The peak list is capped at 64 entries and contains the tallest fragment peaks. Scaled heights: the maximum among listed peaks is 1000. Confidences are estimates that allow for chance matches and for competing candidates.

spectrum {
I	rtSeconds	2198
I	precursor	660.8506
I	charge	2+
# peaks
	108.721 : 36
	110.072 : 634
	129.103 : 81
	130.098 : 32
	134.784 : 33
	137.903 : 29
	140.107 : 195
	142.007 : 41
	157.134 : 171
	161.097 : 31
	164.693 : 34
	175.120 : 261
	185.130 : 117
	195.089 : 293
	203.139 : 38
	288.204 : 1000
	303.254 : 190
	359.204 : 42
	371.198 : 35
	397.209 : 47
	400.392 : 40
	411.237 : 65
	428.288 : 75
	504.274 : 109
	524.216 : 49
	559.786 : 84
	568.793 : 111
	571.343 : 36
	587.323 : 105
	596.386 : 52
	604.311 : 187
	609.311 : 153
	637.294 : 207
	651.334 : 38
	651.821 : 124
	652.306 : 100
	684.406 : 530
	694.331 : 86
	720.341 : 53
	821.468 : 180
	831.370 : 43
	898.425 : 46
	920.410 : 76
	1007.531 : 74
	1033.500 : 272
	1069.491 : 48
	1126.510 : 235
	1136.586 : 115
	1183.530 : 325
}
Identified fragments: 175.120 [y1+ +R], 288.204 [y2+ +I], 684.406 [y5+ +PK(prop)D], 821.468 [y6+ +H], 411.237 [y6++], 1007.531 [y8+ +GE], 504.274 [y8++], 1136.586 [y9+ +E], 568.793 [y9++], 604.311 [y10++ +A], 185.130 [b2+ +IA], 371.198 [b4+ +EG], 637.294 [b6+ +EH], 1033.500 [b9+ +PK(prop)D], 559.786 [y9-H2O++], 157.134 [a2+], 397.209 [internal PK(prop)D], 110.072 [immonium H]
Potential peptides:
* IAEGEHPK(prop)DIR 0.90
Modifications: propionylation on K8
Elemental formula: C57H93N17O19
Theoretical neutral mass: 1319.6834 Da
Mass error: +2.5 ppm
Bond coverage: 8 of 10
Residues the ladder does not order: P7-D9

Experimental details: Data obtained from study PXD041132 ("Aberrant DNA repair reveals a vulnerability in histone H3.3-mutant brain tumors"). This one is from Homo sapiens. Sample conditions: strain: U2OS; material: cells (histone gel bands from total extract). The digest was prepared with trypsin. Spectra were recorded on Q Exactive HF using HCD fragmentation.